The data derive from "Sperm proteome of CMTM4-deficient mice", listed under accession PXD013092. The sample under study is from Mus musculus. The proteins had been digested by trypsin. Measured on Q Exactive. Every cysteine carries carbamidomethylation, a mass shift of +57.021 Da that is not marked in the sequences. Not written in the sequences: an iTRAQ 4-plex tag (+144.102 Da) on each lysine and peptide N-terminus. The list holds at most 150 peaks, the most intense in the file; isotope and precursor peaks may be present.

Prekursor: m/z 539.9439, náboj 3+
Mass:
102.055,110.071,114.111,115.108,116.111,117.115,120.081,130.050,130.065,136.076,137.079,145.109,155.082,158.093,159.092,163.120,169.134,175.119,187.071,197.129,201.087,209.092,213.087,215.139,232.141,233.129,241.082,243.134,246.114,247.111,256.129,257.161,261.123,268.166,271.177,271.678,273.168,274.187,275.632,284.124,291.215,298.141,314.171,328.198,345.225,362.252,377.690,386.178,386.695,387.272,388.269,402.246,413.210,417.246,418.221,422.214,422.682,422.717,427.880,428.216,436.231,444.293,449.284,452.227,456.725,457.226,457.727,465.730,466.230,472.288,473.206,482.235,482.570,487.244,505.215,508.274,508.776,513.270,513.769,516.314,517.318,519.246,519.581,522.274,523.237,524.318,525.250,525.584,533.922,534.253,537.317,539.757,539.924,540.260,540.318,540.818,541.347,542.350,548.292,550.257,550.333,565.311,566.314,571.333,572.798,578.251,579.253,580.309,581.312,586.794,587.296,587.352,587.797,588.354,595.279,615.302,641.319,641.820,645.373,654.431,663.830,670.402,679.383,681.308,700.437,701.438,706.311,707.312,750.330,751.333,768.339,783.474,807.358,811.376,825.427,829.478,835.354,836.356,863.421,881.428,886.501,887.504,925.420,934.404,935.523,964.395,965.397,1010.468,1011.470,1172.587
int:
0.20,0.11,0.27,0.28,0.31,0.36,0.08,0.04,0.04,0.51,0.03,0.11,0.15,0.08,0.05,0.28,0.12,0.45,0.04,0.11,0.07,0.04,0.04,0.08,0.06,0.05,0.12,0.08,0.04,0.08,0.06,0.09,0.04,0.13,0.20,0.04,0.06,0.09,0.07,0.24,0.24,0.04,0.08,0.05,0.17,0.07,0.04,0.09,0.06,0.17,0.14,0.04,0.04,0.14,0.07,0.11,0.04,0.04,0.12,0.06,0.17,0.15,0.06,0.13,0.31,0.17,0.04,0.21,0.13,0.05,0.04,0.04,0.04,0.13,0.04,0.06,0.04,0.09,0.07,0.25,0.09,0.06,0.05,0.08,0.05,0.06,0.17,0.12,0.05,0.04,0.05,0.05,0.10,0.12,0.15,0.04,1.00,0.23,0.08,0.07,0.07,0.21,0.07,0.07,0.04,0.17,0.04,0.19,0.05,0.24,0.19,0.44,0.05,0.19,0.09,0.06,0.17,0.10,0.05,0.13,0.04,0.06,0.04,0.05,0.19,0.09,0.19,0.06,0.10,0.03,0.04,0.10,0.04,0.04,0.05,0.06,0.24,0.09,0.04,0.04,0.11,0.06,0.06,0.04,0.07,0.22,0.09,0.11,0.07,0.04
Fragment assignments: 175.12 is y1 +R; 274.19 is y2 +V; 345.23 is y3 +A; 444.29 is y4 +V; 271.18 is y5(2+) +P; 654.43 is y6 +L; 783.47 is y7 +E; 232.14 is b1 +S; 418.22 is b2 +W; 578.25 is b3 +C; 706.31 is b4 +Q; 835.35 is b5 +E; 964.40 is b6 +E; 158.09 is y1-NH3; 257.16 is y2-NH3; 328.20 is y3-NH3; 524.32 is y5-NH3; 550.26 is a3; 807.36 is a5; 268.17 is internal PVA; 102.06 is imm(E); 159.09 is imm(W); 145.11 is intact tag; 114.11 is tag reporter; 115.11 is tag reporter; 116.11 is tag reporter; 117.12 is tag reporter; 271.68 is y5(2+)+i; 579.25 is b3+i; 707.31 is b4+i; 836.36 is b5+i; 965.40 is b6+i
Likeliest peptide: SWCQEELPVAVR (99%)
Mods: only the fixed ones | Molecular formula: C68[13C]3H112N19[15N]O21S | Monoisotopic mass: 1616.8103 Da | Error: -0.2 ppm | Matched intensity: 27% | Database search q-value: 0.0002 | Protein: Stalled ribosome sensor GCN1 (Gcn1, E9PVA8) | Protein positions: 937-948 | Organism: Mus musculus | Order not fixed by the main ion series: none